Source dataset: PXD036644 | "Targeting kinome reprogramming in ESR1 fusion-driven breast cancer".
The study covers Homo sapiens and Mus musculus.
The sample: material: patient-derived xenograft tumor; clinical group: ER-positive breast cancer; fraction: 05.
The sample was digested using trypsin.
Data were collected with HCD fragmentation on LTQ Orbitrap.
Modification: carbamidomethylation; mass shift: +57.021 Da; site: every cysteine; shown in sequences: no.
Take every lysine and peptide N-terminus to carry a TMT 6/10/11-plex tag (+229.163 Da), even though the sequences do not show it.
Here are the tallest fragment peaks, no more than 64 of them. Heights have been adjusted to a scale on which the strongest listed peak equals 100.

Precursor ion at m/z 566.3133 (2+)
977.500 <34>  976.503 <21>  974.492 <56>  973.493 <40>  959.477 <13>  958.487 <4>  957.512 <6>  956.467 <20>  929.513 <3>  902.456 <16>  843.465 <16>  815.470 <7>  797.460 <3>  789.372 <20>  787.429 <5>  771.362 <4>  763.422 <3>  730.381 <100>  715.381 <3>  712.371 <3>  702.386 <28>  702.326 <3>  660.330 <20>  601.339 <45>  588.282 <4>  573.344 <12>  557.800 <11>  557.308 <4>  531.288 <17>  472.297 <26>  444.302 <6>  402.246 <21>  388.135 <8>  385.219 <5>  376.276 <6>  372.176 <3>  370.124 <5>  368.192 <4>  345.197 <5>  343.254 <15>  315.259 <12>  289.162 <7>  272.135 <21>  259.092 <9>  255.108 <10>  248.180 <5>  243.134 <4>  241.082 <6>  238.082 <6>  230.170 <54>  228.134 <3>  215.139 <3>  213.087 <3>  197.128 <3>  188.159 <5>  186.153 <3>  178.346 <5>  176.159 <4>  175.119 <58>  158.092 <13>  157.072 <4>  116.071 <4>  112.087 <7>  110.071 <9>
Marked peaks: 175.12 -> y1, 289.16 -> y2, 402.25 -> y3, 531.29 -> y4, 660.33 -> y5, 789.37 -> y6, 343.25 -> b1, 472.30 -> b2, 601.34 -> b3, 730.38 -> b4, 843.47 -> b5, 957.51 -> b6, 158.09 -> y1-NH3, 272.14 -> y2-NH3, 385.22 -> y3-NH3, 771.36 -> y6-H2O, 712.37 -> b4-H2O, 315.26 -> a1, 444.30 -> a2, 573.34 -> a3, 702.39 -> a4, 815.47 -> a5, 929.51 -> a6, 557.31 -> precursor-H2O^2+, 557.80 -> precursor-NH3^2+, 215.14 -> int(EI-CO), 228.13 -> int(IN), 241.08 -> int(EE-H2O), 243.13 -> int(EI), 259.09 -> int(EE), 370.12 -> int(EEE-H2O), 372.18 -> int(EEI), 388.14 -> int(EEE), 112.09 -> immonium R-NH3, 230.17 -> tag ion
Plausible peptides:
1) LEEEINR: 99%
Modifications: only the fixed ones | Chemical formula: C45[13C]4H83N12[15N]O17 | Monoisotopic mass: 1130.6134 Da | Mass error: -1.2 ppm | Cleavages seen: 6 of 6 | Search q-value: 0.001 | Residues whose order the peaks leave open: none